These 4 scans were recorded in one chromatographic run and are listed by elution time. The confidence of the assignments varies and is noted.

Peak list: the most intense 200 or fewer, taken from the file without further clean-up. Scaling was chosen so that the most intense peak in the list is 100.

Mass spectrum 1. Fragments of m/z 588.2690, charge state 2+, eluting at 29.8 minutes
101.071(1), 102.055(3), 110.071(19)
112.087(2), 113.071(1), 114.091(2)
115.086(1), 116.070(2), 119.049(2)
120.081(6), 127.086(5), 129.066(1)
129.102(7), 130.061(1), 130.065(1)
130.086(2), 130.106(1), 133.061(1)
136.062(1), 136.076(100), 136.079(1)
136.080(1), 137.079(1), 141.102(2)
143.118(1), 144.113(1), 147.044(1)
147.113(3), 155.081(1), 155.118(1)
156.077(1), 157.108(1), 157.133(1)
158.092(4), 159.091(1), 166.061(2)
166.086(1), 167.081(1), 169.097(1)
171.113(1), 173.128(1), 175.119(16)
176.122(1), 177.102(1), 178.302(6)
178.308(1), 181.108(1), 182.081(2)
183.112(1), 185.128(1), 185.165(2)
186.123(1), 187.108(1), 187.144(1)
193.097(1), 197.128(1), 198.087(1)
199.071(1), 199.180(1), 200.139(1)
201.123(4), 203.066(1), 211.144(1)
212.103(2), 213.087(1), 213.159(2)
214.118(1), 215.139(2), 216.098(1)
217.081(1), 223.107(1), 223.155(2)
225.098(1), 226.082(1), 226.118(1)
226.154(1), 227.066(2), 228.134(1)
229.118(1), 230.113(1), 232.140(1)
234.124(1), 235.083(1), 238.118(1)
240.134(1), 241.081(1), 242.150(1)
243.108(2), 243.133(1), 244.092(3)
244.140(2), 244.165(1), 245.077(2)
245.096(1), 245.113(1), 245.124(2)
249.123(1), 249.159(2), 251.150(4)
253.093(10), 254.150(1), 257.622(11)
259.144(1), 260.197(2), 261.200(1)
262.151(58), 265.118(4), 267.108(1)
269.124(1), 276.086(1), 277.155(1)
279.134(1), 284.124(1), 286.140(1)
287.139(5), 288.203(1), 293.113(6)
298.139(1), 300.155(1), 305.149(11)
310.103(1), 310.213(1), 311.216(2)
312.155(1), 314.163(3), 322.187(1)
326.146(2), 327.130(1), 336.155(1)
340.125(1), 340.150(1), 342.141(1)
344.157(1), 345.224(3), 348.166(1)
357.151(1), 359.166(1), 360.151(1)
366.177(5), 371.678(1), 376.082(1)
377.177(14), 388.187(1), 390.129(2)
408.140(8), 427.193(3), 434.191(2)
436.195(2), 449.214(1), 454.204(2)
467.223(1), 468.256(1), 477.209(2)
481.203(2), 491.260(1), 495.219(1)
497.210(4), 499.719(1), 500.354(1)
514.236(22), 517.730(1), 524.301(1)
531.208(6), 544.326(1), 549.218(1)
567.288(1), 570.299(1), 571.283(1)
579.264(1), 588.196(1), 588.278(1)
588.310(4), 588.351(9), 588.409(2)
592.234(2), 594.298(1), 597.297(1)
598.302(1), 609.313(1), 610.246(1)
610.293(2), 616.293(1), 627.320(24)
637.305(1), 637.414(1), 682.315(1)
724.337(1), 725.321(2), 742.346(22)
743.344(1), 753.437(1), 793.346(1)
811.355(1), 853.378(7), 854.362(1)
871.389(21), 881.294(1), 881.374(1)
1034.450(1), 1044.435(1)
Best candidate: [Formyl]-IYEDIHDSR, probable, 90%
Precursor mass error: -1.7 ppm
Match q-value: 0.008
Identified fragments: y1 = 175.119 | y2 = 262.151 | y3 = 377.177 | y4 = 514.236 | y4++ = 257.622 | y5 = 627.320 | y5++ = 314.163 | y6 = 742.346 | y6++ = 371.678 | y7 = 871.389 | y7++ = 436.195 | y8 = 1034.450 | y8++ = 517.730 | b2 = 305.149 | b3 = 434.191 | b4 = 549.218 | y1-H2O = 157.108 | y1-NH3 = 158.092 | y2-H2O = 244.140 | y2-NH3 = 245.124 | y3-H2O = 359.166 | y3-NH3 = 360.151 | y4-NH3 = 497.210 | y5-H2O = 609.313 | y5-NH3 = 610.293 | y6-H2O = 724.337 | y6-NH3 = 725.321 | y7-H2O = 853.378 | y7-NH3 = 854.362 | y7-H2O++ = 427.193 | b2-H2O = 287.139 | b4-H2O = 531.208 | a1 = 114.091 | a2 = 277.155 | parent-H2O++ = 579.264 | int(DI-CO) = 201.123 | int(DS) = 203.066 | int(ED-CO) = 217.081 | int(IH-CO) = 223.155 | int(HD-CO) = 225.098 | int(ED-H2O) = 227.066 | int(DI) = 229.118 | int(ED) = 245.077 | int(IH) = 251.150 | int(HD) = 253.093 | int(YE-CO) = 265.118 | int(YE) = 293.113 | int(HDS) = 340.125 | int(DIH) = 366.177 | int(YED-H2O) = 390.129 | int(YED) = 408.140 | int(DIHD) = 481.203 | int(EDIH) = 495.219 | immonium E = 102.055 | immonium H = 110.071 | immonium R-NH3 = 112.087 | immonium Y = 136.076 | immonium Y isotope = 137.079 | y1 isotope = 176.122 | y6 isotope = 743.344

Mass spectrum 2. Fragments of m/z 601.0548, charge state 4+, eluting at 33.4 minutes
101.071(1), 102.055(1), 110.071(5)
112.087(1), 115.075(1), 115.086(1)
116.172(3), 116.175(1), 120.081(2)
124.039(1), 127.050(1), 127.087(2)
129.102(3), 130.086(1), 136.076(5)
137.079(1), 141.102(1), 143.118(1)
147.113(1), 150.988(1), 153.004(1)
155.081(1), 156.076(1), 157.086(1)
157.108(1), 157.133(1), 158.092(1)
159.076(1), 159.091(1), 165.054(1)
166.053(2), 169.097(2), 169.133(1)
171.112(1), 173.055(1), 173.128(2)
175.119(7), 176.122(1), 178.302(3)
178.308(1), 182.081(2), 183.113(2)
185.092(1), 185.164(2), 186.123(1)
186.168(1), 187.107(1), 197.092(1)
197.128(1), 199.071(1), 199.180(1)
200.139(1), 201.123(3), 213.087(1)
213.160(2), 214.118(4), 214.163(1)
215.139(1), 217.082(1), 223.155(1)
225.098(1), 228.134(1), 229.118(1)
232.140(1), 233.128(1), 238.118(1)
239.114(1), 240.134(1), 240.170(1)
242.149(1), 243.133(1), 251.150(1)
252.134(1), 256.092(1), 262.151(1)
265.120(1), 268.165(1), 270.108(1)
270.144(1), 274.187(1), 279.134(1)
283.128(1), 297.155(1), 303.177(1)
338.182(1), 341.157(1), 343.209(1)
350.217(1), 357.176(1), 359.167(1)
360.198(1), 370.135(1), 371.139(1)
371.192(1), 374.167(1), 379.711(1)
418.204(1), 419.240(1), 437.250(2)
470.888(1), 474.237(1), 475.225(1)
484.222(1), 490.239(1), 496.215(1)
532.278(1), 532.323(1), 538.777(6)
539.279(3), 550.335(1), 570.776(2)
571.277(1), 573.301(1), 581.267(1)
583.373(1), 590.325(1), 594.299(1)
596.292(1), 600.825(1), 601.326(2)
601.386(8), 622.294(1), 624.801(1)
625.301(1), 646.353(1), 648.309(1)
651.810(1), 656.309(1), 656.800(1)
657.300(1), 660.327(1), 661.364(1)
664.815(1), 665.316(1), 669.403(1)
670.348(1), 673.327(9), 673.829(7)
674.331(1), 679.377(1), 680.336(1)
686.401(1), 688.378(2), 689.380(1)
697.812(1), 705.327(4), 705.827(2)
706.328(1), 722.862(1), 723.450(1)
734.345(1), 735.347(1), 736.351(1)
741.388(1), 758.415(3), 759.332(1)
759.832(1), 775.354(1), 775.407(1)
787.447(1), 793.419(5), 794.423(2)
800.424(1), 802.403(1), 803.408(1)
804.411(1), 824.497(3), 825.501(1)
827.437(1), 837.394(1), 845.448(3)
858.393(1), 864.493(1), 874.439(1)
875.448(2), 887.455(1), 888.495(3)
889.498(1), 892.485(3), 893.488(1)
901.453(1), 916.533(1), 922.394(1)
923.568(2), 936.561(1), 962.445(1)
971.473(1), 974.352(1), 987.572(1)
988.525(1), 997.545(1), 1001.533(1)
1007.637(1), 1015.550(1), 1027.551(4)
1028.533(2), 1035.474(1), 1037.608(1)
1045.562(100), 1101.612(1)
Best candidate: VLHSIENVVPGDSRYPM[Oxidation]VSER as its M+1 isotope, likely, 75%; else VLHSIENVVPGDSRYP[Oxidation]MVSER as its M+1 isotope, unlikely, 5%; else VLHSIENVVP[Oxidation]GDSRYPMVSER as its M+1 isotope, unlikely, 5%
The site of the modification is ambiguous.
Identified fragments (top candidate): y1 = 175.119 | y6 = 734.345 | y9++ = 570.776 | y11++ = 656.800 | y12++ = 705.327 | b2 = 213.160 | b3 = 350.217 | b4 = 437.250 | b5 = 550.335 | b6 = 679.377 | b7 = 793.419 | b8 = 892.485 | y1-H2O = 157.108 | y1-NH3 = 158.092 | y3-NH3 = 374.167 | y5-CH4SO = 573.301 | y6-CH4SO = 670.348 | y6-NH3++ = 359.167 | y9-CH4SO++ = 538.777 | y11-CH4SO++ = 624.801 | y12-CH4SO++ = 673.327 | b4-H2O = 419.240 | b5-H2O = 532.323 | b6-H2O = 661.364 | b7-H2O = 775.407 | a2 = 185.164 | a8 = 864.493 | immonium E = 102.055 | immonium H = 110.071 | immonium R-NH3 = 112.087 | immonium Y = 136.076 | immonium Y isotope = 137.079 | y1 isotope = 176.122 | a2 isotope = 186.168 | b2 isotope = 214.163 | y9-CH4SO++ isotope = 539.279 | y9++ isotope = 571.277 | y11-CH4SO++ isotope = 625.301 | y11++ isotope = 657.300 | y12-CH4SO++ isotope = 673.829 | y12-CH4SO++ 2nd isotope = 674.331 | y12++ isotope = 705.827 | y12++ 2nd isotope = 706.328 | y6 isotope = 735.347 | b7 isotope = 794.423 | b8 isotope = 893.488

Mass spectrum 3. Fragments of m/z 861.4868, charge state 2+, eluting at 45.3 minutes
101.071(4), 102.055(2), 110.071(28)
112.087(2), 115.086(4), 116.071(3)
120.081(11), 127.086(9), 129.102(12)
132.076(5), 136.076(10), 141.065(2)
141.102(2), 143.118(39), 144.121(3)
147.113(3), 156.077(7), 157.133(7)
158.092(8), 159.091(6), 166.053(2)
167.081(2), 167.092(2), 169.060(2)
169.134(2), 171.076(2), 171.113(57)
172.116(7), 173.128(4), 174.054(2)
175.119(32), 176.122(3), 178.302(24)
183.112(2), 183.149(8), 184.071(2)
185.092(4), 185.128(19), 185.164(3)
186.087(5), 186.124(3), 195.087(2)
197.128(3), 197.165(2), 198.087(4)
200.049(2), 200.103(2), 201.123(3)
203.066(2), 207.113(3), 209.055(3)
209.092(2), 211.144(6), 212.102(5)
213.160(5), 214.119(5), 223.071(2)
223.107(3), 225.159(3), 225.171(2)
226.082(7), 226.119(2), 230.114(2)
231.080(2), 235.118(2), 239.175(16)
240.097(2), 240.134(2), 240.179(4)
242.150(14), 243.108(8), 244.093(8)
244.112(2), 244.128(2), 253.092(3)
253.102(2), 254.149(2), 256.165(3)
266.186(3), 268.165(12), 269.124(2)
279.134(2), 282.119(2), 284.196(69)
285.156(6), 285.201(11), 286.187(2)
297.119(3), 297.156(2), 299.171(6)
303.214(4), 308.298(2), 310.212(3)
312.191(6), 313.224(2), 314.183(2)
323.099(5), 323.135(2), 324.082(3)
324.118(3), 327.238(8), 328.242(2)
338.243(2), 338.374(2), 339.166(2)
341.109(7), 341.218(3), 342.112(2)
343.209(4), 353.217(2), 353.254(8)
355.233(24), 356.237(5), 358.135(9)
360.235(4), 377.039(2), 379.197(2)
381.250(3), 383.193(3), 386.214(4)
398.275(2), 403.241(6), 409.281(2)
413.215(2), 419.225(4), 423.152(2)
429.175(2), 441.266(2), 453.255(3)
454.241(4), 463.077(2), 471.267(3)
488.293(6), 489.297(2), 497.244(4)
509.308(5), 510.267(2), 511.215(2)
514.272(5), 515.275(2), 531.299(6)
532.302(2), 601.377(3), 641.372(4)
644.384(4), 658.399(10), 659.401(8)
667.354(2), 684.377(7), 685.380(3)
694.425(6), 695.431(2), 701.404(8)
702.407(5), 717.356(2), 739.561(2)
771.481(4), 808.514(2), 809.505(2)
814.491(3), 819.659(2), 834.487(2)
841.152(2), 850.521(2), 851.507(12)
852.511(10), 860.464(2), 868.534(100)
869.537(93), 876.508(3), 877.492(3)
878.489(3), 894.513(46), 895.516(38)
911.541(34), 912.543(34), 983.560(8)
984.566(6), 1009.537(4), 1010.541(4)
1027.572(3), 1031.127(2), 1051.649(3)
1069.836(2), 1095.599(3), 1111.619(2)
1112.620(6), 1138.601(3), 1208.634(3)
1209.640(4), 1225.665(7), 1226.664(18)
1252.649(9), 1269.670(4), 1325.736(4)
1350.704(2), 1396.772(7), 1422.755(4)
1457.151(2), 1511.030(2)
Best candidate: not identified

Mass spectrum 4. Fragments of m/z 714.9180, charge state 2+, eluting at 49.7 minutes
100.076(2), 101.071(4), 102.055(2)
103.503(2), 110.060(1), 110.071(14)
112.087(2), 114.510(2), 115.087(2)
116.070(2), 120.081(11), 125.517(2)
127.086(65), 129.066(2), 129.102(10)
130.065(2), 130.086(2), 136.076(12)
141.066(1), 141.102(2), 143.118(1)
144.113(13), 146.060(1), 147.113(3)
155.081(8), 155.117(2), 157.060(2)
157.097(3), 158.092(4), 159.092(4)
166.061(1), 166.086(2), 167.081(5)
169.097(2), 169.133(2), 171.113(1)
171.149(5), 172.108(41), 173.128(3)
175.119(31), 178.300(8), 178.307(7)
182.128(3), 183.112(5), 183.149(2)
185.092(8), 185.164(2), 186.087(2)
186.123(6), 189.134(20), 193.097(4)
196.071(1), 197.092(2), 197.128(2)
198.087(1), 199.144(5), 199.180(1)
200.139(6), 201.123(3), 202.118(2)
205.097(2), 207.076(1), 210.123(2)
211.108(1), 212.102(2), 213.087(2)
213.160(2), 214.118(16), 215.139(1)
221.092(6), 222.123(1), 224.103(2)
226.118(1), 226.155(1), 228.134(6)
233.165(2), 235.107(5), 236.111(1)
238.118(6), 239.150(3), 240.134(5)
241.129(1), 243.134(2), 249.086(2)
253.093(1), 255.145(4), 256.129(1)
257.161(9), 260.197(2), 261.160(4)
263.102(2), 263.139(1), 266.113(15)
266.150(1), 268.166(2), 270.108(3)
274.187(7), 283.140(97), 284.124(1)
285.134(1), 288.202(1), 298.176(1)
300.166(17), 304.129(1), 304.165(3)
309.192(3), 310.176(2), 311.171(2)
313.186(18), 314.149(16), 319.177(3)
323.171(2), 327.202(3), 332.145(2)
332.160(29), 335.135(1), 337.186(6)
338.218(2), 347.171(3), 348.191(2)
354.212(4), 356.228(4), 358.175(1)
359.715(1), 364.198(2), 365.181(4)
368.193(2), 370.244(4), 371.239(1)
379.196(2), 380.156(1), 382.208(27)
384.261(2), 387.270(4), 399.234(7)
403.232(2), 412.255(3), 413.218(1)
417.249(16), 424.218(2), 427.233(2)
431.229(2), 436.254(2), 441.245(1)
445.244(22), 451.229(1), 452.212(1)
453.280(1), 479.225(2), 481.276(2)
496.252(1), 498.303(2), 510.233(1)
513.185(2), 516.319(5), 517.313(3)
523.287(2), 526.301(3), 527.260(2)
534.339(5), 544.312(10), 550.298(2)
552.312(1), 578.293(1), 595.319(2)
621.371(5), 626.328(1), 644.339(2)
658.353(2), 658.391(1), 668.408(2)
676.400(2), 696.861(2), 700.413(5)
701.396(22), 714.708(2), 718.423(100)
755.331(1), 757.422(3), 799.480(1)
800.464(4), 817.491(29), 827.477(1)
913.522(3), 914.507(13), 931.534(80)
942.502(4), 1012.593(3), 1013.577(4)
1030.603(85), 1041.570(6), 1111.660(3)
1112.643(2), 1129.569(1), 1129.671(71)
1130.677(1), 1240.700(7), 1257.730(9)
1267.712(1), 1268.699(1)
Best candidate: K[Carbamyl]QVVNVPSFIVR, possible, 60%; else [Carbamyl]-KQVVNVPSFIVR, unlikely, 30%
The site of the modification is ambiguous.
Identified fragments (top candidate): y1 = 175.119 | y2 = 274.187 | y3 = 387.270 | y4 = 534.339 | y5 = 621.371 | y6 = 718.423 | y6++ = 359.715 | y7 = 817.491 | y8 = 931.534 | y9 = 1030.603 | y10 = 1129.671 | y11 = 1257.730 | b2 = 300.166 | b3 = 399.234 | b4 = 498.303 | y1-NH3 = 158.092 | y2-NH3 = 257.161 | y3-NH3 = 370.244 | y4-NH3 = 517.313 | y6-H2O = 700.413 | y6-NH3 = 701.396 | y7-H2O = 799.480 | y7-NH3 = 800.464 | y8-H2O = 913.522 | y8-NH3 = 914.507 | y9-H2O = 1012.593 | y9-NH3 = 1013.577 | y10-H2O = 1111.660 | y10-NH3 = 1112.643 | y11-NH3 = 1240.700 | b2-NH3 = 283.140 | b3-NH3 = 382.208 | b4-NH3 = 481.276 | b5-NH3 = 595.319 | a1 = 144.113 | a3 = 371.239 | int(PS-CO) = 157.097 | int(PS-H2O) = 167.081 | int(VP-CO) = 169.133 | int(VV-CO) = 171.149 | int(PS) = 185.092 | int(IV-CO) = 185.164 | int(VN-CO) = 186.123 | int(VP) = 197.128 | int(VV) = 199.144 | int(QV-CO) = 200.139 | int(IV) = 213.160 | int(VN) = 214.118 | int(QV) = 228.134 | int(FI-CO) = 233.165 | int(SF) = 235.107 | int(FI) = 261.160 | int(NVP) = 311.171 | int(VVN) = 313.186 | int(PSF-H2O) = 314.149 | int(QVV) = 327.202 | int(PSF) = 332.160 | int(SFI) = 348.191 | int(VVNV) = 412.255 | int(VPSF) = 431.229 | int(QVVN) = 441.245 | int(PSFI) = 445.244 | int(PSFIV) = 544.312 | immonium Q = 101.071 | immonium R-NH3 = 112.087 | immonium F = 120.081 | int(SF) isotope = 236.111 | y10 isotope = 1130.677

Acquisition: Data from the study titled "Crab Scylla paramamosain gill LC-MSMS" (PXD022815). The analysed material came from Scylla paramamosain. enzyme=trypsin. The spectra come from Orbitrap Fusion Lumos, and fragmentation was by HCD.